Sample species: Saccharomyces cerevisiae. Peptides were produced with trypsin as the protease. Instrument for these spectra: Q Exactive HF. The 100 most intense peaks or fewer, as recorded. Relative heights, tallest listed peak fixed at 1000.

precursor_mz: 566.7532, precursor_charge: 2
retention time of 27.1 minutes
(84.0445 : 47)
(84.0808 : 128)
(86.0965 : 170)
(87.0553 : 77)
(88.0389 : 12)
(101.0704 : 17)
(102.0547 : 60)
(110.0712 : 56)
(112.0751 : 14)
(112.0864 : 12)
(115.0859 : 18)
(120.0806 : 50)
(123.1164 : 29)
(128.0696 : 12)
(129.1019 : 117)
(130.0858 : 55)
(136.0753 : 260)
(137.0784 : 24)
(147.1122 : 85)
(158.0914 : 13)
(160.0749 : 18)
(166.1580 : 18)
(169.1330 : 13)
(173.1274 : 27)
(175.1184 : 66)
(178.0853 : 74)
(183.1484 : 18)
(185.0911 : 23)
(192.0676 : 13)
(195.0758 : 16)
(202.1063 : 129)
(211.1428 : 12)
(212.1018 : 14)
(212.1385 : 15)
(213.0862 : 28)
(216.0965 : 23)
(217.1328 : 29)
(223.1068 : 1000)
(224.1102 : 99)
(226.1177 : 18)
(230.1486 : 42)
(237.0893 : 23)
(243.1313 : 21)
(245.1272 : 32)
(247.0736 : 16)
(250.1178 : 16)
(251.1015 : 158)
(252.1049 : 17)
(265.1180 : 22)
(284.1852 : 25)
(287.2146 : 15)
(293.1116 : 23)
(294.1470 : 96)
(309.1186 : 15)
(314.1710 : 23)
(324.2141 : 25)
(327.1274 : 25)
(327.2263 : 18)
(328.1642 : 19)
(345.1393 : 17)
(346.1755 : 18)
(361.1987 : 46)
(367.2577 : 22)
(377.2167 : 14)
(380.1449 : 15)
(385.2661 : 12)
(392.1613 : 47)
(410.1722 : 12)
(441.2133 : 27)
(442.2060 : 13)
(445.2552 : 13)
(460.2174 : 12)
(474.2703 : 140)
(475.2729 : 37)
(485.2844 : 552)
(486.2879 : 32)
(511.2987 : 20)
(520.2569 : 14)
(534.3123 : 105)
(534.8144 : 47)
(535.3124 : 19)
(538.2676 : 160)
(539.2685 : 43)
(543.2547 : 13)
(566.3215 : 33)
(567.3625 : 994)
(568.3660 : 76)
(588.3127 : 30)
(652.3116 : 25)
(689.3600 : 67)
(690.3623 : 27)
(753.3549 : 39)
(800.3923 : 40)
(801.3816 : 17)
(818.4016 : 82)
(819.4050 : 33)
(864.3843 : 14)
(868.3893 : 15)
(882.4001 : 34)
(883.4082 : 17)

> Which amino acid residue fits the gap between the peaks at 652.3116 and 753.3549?
Here the gap is 101.0433, a match for threonine (T) with its residue mass of 101.0477.

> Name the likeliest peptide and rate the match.
SYETNPFM[Oxidation]K (99%)

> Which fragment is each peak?
immonium E-H2O 84.0445, immonium K-NH3 84.0808, immonium N 87.0553, immonium E 102.0547, immonium F 120.0806, y1-H2O 129.1019, y1-NH3 130.0858, immonium Y 136.0753, immonium Y+i 137.0784, y1 147.1122, a2 223.1068, a2+i 224.1102, y2-CH4SO 230.1486, b2 251.1015, b2+i 252.1049, y2 294.1470, internal-ETN-H2O 327.1274, internal-ETN 345.1393, y3-CH4SO 377.2167, b3 380.1449, internal-PFM[Oxidation] 392.1613, y3 441.2133, internal-TNPF 460.2174, y4-CH4SO 474.2703, y4-CH4SO+i 475.2729, y4-H2O 520.2569, y4 538.2676, y4+i 539.2685, y5-CH4SO 588.3127, y5 652.3116, y6-CH4SO 689.3600, y6-CH4SO+i 690.3623, y6 753.3549, y7-CH4SO 818.4016, y7-CH4SO+i 819.4050, y7-H2O 864.3843, y7 882.4001, y7+i 883.4082

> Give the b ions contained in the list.
b2 and b3.

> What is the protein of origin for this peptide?
Inactive deaminase YJL070C (YJL070C, P40361), residues 751 to 759.

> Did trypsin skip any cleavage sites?
Count: 0.